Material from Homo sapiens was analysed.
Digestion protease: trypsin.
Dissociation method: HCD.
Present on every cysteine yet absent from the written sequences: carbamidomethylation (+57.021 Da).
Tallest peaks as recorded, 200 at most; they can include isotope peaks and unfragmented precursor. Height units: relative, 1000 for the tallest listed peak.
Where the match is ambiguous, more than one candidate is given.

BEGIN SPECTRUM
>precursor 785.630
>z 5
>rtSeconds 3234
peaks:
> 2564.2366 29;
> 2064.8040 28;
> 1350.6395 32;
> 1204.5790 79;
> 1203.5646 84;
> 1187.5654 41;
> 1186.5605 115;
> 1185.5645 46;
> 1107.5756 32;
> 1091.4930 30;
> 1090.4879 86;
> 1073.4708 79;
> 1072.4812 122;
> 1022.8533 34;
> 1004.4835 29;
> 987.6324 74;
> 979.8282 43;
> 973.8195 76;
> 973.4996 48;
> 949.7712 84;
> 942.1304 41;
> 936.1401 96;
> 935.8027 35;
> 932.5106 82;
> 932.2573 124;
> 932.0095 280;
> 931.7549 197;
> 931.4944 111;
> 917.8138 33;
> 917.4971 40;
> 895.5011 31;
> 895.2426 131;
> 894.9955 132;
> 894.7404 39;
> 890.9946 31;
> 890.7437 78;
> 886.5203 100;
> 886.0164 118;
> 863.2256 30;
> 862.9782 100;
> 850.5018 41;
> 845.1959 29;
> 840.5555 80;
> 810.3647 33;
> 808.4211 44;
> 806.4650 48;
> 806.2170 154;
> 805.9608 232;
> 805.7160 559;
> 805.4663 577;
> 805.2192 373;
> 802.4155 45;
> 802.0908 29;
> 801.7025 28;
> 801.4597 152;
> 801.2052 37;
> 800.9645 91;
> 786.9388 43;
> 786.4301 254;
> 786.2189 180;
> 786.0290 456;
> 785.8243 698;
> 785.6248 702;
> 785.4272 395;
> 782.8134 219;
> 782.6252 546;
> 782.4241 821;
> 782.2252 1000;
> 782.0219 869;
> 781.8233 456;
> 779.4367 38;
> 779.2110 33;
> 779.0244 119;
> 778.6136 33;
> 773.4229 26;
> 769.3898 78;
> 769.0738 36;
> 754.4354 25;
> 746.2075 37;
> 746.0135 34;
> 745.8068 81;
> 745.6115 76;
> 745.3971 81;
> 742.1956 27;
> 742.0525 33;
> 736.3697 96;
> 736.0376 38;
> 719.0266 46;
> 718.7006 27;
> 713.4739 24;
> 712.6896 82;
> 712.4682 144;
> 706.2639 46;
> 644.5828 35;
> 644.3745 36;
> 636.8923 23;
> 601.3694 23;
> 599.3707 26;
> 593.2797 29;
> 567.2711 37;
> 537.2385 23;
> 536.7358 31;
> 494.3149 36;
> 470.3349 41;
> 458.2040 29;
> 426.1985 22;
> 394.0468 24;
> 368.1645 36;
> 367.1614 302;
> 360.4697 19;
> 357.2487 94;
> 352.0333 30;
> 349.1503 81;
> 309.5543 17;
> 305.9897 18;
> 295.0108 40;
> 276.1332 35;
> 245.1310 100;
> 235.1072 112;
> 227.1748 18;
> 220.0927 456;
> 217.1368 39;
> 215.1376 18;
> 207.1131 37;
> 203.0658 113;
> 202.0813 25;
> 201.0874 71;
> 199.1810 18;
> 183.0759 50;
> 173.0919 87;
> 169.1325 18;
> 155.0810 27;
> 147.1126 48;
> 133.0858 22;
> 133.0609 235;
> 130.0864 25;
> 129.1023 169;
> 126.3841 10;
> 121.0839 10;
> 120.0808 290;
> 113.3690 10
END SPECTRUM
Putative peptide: EAFQDDPRFLTARDKAYKAVVNDATIFKLELPLK at M+1 90%
Mods: none | Calculated monoisotopic mass: 3922.0993 Da | Bond coverage: 15 of 33 | Protein match: Cullin-5 (CUL5, Q93034) | Precursor neutral mass: 3923.114 Da (M+1 peak)
Matched peaks: 120.08 F immonium, 121.08 F immonium M+1, 129.10 y1-H2O, 130.09 y1-NH3, 147.11 y1, 173.09 a2, 183.08 b2-H2O, 201.09 b2, 357.25 y3, 458.20 b4-H2O, 470.33 y4, 494.31 y8^2, 599.37 y5, 601.37 y10^2, 636.89 y11^2, 706.26 b6, 712.47 y6, 713.47 y6 M+1, 742.05 b19^3, 754.44 y20^3, 781.82 prec-H2O^5, 782.02 prec-NH3^5, 782.23 prec-NH3^5 M+1, 782.42 prec-NH3^5 M+2, 782.63 prec-NH3^5 M+3, 785.43 prec^5, 785.62 prec^5 M+1, 785.82 prec^5 M+2, 786.03 prec^5 M+3, 800.96 y14^2, 801.46 y14^2 M+1, 840.56 y7, 850.50 y15^2, 886.02 y16^2, 886.52 y16^2 M+1, 987.63 y8, 1004.48 b17-NH3^2